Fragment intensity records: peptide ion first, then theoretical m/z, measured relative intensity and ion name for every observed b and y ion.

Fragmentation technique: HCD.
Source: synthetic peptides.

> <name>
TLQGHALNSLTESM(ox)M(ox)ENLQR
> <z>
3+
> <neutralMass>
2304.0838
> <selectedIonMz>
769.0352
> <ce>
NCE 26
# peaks
1) 175.119 84 "y1"
2) 215.139 21 "b2"
3) 303.178 71 "y2"
4) 403.695 9 "y6++"
5) 416.262 33 "y3"
6) 418.225 10 "b8++"
7) 461.741 38 "b9++"
8) 477.213 35 "y7++"
9) 518.283 10 "b10++"
10) 520.729 70 "y8++"
11) 530.305 56 "y4"
12) 537.278 9 "b5"
13) 568.807 58 "b11++"
14) 608.315 28 "b6"
15) 633.328 8 "b12++"
16) 635.774 43 "y10++"
17) 659.347 60 "y5"
18) 676.844 9 "b13++"
19) 721.399 38 "b7"
20) 806.383 94 "y6"
21) 835.442 43 "b8"
22) 922.474 75 "b9"
23) 945.422 10 "b17++"
24) 953.418 49 "y7"
25) 1001.964 29 "b18++"
26) 1035.558 72 "b10"
27) 1040.450 100 "y8"
28) 1136.606 29 "b11"
29) 1169.493 58 "y9"
30) 1265.648 47 "b12"
31) 1270.540 69 "y10"

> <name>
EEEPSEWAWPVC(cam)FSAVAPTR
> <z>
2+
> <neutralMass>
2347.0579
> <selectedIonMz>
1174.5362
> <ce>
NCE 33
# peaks
1) 175.119 8 "y1"
2) 259.092 2 "b2"
3) 373.219 13 "y3"
4) 444.257 16 "y4"
5) 543.325 2 "y5"
6) 614.362 2 "y6"
7) 701.262 3 "b6"
8) 701.394 5 "y7"
9) 848.462 5 "y8"
10) 887.342 3 "b7"
11) 958.379 8 "b8"
12) 1008.493 10 "y9"
13) 1107.562 3 "y10"
14) 1144.458 2 "b9"
15) 1204.614 100 "y11"
16) 1390.694 28 "y12"
17) 1461.731 18 "y13"
18) 1647.810 6 "y14"

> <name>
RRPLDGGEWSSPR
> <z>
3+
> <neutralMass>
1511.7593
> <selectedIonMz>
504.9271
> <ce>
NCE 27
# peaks
1) 157.108 3 "b2++"
2) 175.119 6 "y1"
3) 262.177 2 "b4++"
4) 272.172 4 "y2"
5) 316.661 3 "y5++"
6) 319.690 100 "b5++"
7) 348.201 3 "b6++"
8) 359.204 4 "y3"
9) 441.233 18 "b8++"
10) 446.236 16 "y4"
11) 534.273 4 "b9++"
12) 577.789 6 "b10++"
13) 600.786 2 "y11++"
14) 621.305 15 "b11++"
15) 632.315 17 "y5"
16) 669.831 2 "b12++"
17) 678.836 6 "y12++"
18) 761.358 2 "y6"
19) 818.379 2 "y7"
20) 875.401 38 "y8"
21) 990.428 2 "y9"
22) 1200.564 1 "y11"

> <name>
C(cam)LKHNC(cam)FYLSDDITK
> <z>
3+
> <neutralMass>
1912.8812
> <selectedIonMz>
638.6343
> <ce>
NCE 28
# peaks
1) 147.113 18 "y1"
2) 248.160 21 "y2"
3) 270.142 2 "b4++"
4) 274.122 9 "b2"
5) 327.163 7 "b5++"
6) 361.245 11 "y3"
7) 407.178 32 "b6++"
8) 476.271 16 "y4"
9) 477.743 4 "y8++"
10) 480.713 61 "b7++"
11) 562.244 57 "b8++"
12) 591.298 13 "y5"
13) 618.786 25 "b9++"
14) 631.292 2 "y10++"
15) 653.319 8 "b5"
16) 662.302 5 "b10++"
17) 678.330 95 "y6"
18) 688.314 4 "y11++"
19) 719.816 7 "b11++"
20) 756.843 8 "y12++"
21) 777.329 41 "b12++"
22) 791.415 100 "y7"
23) 813.349 6 "b6"
24) 820.891 16 "y13++"
25) 833.871 6 "b13++"
26) 877.433 4 "y14++"
27) 884.395 4 "b14++"
28) 954.478 74 "y8"
29) 960.418 8 "b7"
30) 1101.546 24 "y9"
31) 1123.481 6 "b8"
32) 1261.577 4 "y10"

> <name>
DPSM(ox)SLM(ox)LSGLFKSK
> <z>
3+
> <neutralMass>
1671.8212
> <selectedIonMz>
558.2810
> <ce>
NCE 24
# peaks
1) 147.113 17 "y1"
2) 213.087 28 "b2"
3) 234.145 11 "y2"
4) 300.119 11 "b3"
5) 340.211 6 "y6++"
6) 383.727 22 "y7++"
7) 440.269 6 "y8++"
8) 447.154 6 "b4"
9) 509.308 22 "y4"
10) 513.786 17 "y9++"
11) 570.328 11 "y10++"
12) 613.844 44 "y11++"
13) 622.392 6 "y5"
14) 647.271 17 "b6"
15) 679.414 56 "y6"
16) 687.362 39 "y12++"
17) 730.878 100 "y13++"
18) 766.446 33 "y7"
19) 779.404 11 "y14++"
20) 794.306 33 "b7"
21) 879.530 17 "y8"
22) 907.390 6 "b8"

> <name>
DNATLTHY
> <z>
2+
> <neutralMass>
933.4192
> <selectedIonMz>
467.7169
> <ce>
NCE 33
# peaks
1) 182.081 17 "y1"
2) 230.077 76 "b2"
3) 319.140 100 "y2"
4) 420.188 49 "y3"
5) 533.272 40 "y4"
6) 634.320 34 "y5"
7) 705.357 27 "y6"

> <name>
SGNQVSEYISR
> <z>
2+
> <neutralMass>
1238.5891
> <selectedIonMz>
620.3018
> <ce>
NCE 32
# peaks
1) 145.061 6 "b2"
2) 175.119 6 "y1"
3) 259.104 10 "b3"
4) 262.151 13 "y2"
5) 375.235 7 "y3"
6) 387.162 16 "b4"
7) 486.231 5 "b5"
8) 538.298 16 "y4"
9) 667.341 10 "y5"
10) 754.373 100 "y6"
11) 853.441 45 "y7"
12) 981.500 9 "y8"

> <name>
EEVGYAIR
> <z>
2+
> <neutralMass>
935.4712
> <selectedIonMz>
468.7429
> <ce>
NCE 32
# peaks
1) 175.119 14 "y1"
2) 259.092 17 "b2"
3) 261.655 1 "y4++"
4) 288.203 6 "y2"
5) 359.240 32 "y3"
6) 522.303 21 "y4"
7) 579.325 100 "y5"
8) 678.393 43 "y6"
9) 807.436 5 "y7"

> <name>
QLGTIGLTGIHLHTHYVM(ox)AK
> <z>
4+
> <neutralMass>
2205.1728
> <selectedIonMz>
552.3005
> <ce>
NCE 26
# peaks
1) 147.113 2 "y1"
2) 242.150 8 "b2"
3) 365.185 22 "y3"
4) 382.692 8 "y6++"
5) 418.213 7 "y10+++"
6) 433.215 3 "y7++"
7) 464.254 3 "y4"
8) 474.915 8 "y12+++"
9) 501.745 3 "y8++"
10) 508.598 31 "y13+++"
11) 527.295 2 "b15+++"
12) 546.292 20 "y14+++"
13) 558.287 3 "y9++"
14) 565.300 100 "y15+++"
15) 602.994 36 "y16+++"
16) 626.816 20 "y10++"
17) 627.317 20 "y5"
18) 655.684 13 "y18+++"
19) 683.358 9 "y11++"
20) 711.869 41 "y12++"
21) 762.393 66 "y13++"
22) 818.935 7 "y14++"
23) 847.446 36 "y15++"
24) 903.988 3 "y16++"

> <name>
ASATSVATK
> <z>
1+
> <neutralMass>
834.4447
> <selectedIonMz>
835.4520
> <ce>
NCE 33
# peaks
1) 147.113 19 "y1"
2) 159.076 9 "b2"
3) 230.114 6 "b3"
4) 248.160 37 "y2"
5) 319.198 100 "y3"
6) 331.161 26 "b4"
7) 418.193 21 "b5"
8) 418.266 39 "y4"
9) 505.298 37 "y5"
10) 517.262 23 "b6"
11) 588.299 13 "b7"
12) 606.346 29 "y6"
13) 677.383 16 "y7"
14) 689.346 5 "b8"
15) 764.415 5 "y8"

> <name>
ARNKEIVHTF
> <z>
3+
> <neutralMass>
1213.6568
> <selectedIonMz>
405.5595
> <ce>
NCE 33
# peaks
1) 166.086 100 "y1"
2) 228.146 22 "b2"
3) 267.134 33 "y2"
4) 300.167 41 "b5++"
5) 342.188 36 "b3"
6) 356.709 8 "b6++"
7) 404.193 39 "y3"
8) 406.243 6 "b7++"
9) 470.283 69 "b4"
10) 474.772 60 "b8++"
11) 503.261 13 "y4"
12) 525.296 7 "b9++"
13) 599.326 50 "b5"
14) 616.345 14 "y5"
15) 712.410 18 "b6"
16) 811.478 20 "b7"

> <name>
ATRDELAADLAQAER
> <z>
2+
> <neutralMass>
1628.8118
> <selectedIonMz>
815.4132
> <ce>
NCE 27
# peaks
1) 173.092 2 "b2"
2) 175.119 36 "y1"
3) 304.162 3 "y2"
4) 329.193 13 "b3"
5) 375.199 5 "y3"
6) 444.220 22 "b4"
7) 472.228 7 "b9++"
8) 503.257 4 "y4"
9) 528.770 3 "b10++"
10) 564.288 4 "b11++"
11) 573.263 17 "b5"
12) 574.294 6 "y5"
13) 663.836 4 "b13++"
14) 686.347 6 "b6"
15) 687.378 100 "y6"
16) 729.371 9 "y13++"
17) 757.384 8 "b7"
18) 779.895 3 "y14++"
19) 802.405 10 "y7"
20) 828.421 7 "b8"
21) 873.442 13 "y8"
22) 943.448 82 "b9"
23) 944.480 33 "y9"
24) 1056.532 6 "b10"
25) 1057.564 21 "y10"
26) 1127.569 9 "b11"
27) 1186.606 14 "y11"
28) 1255.628 7 "b12"
29) 1326.665 3 "b13"
30) 1455.707 18 "b14"

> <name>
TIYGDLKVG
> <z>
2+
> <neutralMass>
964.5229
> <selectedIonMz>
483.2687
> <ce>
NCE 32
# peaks
1) 175.108 6 "y2"
2) 215.139 65 "b2"
3) 303.203 40 "y3"
4) 376.203 7 "y7++"
5) 378.202 2 "b3"
6) 396.219 8 "b7++"
7) 416.287 25 "y4"
8) 531.314 7 "y5"
9) 550.251 2 "b5"
10) 588.335 34 "y6"
11) 751.398 100 "y7"
12) 864.483 2 "y8"

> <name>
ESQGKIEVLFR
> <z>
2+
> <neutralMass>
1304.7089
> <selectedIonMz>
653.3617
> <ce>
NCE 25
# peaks
1) 175.119 27 "y1"
2) 217.082 4 "b2"
3) 322.187 20 "y2"
4) 345.140 9 "b3"
5) 402.162 10 "b4"
6) 435.271 31 "y3"
7) 452.784 7 "y7++"
8) 481.295 14 "y8++"
9) 530.257 14 "b5"
10) 534.340 32 "y4"
11) 545.324 64 "y9++"
12) 588.840 100 "y10++"
13) 643.341 27 "b6"
14) 663.382 78 "y5"
15) 772.384 11 "b7"
16) 776.466 99 "y6"
17) 871.452 6 "b8"
18) 904.561 19 "y7"
19) 961.583 55 "y8"
20) 984.536 5 "b9"
21) 1089.641 6 "y9"
22) 1131.604 5 "b10"